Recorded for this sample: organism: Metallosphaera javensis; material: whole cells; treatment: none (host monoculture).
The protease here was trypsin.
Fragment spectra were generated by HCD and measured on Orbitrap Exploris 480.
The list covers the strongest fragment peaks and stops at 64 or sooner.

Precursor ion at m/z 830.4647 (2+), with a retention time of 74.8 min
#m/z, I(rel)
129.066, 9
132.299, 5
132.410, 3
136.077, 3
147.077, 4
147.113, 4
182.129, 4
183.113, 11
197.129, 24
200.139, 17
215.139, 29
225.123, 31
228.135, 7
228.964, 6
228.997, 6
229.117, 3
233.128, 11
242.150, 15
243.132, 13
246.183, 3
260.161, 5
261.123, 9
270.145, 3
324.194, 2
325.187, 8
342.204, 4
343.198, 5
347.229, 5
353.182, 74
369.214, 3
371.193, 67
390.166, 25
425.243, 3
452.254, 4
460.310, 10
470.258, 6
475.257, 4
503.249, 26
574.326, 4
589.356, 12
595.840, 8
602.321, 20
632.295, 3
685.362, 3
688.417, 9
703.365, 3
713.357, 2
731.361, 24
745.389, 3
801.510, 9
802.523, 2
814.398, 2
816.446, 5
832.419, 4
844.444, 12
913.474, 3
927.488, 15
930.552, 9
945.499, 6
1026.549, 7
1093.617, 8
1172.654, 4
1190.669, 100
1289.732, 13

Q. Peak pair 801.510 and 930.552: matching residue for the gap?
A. Gap of 129.042 observed, consistent with residue mass 129.043 for glutamate (E).

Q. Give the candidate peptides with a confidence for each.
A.
#1 ELQVPYELVELTVK: 99%

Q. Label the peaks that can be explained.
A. 136.077 -> Y immonium, 147.113 -> y1, 197.129 -> VP internal, 200.139 -> QV-28 internal, 215.139 -> a2, 225.123 -> b2-18, 228.135 -> QV internal, 229.117 -> VE internal, 233.128 -> PY-28 internal, 242.150 -> LQ internal, 243.132 -> b2, 246.183 -> y2, 261.123 -> PY internal, 324.194 -> ELV-18 internal, 325.187 -> QVP internal, 342.204 -> ELV internal, 343.198 -> a3, 347.229 -> y3, 353.182 -> b3-18, 371.193 -> b3, 390.166 -> PYE internal, 452.254 -> b4-18, 460.310 -> y4, 470.258 -> b4, 503.249 -> PYEL internal, 589.356 -> y5, 595.840 -> y10^2+, 602.321 -> PYELV internal, 688.417 -> y6, 713.357 -> b6-17, 731.361 -> PYELVE internal, 801.510 -> y7, 930.552 -> y8, 1093.617 -> y9, 1172.654 -> y10-18, 1190.669 -> y10, 1289.732 -> y11